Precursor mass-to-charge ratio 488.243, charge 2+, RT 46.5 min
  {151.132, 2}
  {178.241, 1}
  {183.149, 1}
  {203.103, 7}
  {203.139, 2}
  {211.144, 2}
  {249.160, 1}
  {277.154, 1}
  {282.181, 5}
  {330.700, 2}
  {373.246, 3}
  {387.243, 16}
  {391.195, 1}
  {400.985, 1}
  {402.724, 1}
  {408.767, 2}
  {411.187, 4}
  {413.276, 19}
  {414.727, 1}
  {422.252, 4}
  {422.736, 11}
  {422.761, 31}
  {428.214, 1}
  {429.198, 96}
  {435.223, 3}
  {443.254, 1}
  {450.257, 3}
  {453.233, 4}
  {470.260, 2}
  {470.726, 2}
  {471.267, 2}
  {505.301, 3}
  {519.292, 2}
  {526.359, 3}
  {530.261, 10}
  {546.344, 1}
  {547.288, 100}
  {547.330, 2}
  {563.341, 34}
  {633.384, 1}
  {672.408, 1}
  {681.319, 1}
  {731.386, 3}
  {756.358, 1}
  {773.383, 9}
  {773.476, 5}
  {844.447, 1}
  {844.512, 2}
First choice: YLNGVPEPS
Reliability: 0.99
Modified residues: none
Calculated mass: 974.4709 Da
Backbone bonds with an ion: 4 of 8
Protein: KH domain-containing, RNA-binding, signal transduction-associated protein 1 (KHDRBS1, Q07666)
Residues: 273-281
Stretches of unproven order: Y1-L2, G4-V5, P6-E7, P8-S9
Assigned peaks: {"y2": 203.103, "y4": 429.198, "b2": 277.154, "b3": 391.195, "b5": 547.288, "b7": 773.383, "y4-H2O": 411.187, "y7-H2O": 681.319, "b5-NH3": 530.261, "b7-NH3": 756.358, "a2": 249.160, "a5": 519.292}
Another precursor seems to contribute: RGHVLPLAL (2+, m/z 488.31): y2 203.139, y4 413.276, b4 450.257, y5 526.359, b5 563.341, b7 773.476, b8 844.512

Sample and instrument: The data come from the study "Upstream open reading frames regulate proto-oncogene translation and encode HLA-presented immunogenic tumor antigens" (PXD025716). Source organism: Homo sapiens. HLA class I immunoaffinity purification with pan-HLA antibody W6/32 from CD34-enriched progenitor cells; peptides separated on 25 cm PepMap nano-LC column, 90 min gradient, Orbitrap Fusion Lumos, data-dependent top-speed CID, m/z 400–650. Conditions of this sample: material: CD34-enriched hematopoietic progenitor cells from mobilized blood; clinical group: benign (no hematological malignancy); extract: HLA class I peptides (W6/32 immunoaffinity); method: nano-LC-MS/MS, Orbitrap Fusion Lumos, CID, positive. Measurement was carried out with no protease digestion. The spectra were recorded with CID fragmentation.